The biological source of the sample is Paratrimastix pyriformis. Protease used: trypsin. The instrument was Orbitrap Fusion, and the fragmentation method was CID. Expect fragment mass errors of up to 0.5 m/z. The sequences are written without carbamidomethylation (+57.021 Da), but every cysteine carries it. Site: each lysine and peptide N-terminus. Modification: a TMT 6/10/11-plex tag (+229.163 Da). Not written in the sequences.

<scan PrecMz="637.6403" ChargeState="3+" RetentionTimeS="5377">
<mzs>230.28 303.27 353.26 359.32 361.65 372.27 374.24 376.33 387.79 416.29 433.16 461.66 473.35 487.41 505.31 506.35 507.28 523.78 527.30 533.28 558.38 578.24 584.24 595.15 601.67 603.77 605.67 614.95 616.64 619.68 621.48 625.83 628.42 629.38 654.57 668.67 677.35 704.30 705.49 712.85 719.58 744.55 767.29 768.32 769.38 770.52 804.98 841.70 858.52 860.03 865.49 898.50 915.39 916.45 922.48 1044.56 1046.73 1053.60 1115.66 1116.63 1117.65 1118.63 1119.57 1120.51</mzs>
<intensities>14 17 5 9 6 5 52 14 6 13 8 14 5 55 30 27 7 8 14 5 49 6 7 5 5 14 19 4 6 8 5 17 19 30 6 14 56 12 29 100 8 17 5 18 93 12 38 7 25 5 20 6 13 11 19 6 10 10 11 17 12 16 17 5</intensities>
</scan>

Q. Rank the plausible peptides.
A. AAEGFCGMNDAALAQR (firm)

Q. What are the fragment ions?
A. 303.27: y2, 353.26: b5^2+, 372.27: b2, 374.24: y3, 473.35: a3, 487.41: y4, 523.78: y10^2+, 527.30: b8^2+, 558.38: y5 or b4, 584.24: b9^2+, 603.77: y11^2+, 629.38: y6, 677.35: y12^2+ or b11^2+, 705.49: b5, 712.85: b12^2+, 744.55: y7, 769.38: b13^2+, 804.98: b14^2+, 858.52: y8, 860.03: b15-H2O^2+, 865.49: b6, 922.48: b7, 1053.60: b8

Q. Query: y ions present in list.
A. y2, y3, y4, y6, y7, y8, y10 and y11.

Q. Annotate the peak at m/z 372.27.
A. You are looking at b2 at m/z 372.27, which corresponds to the first 2 residues (AA), charge 1+.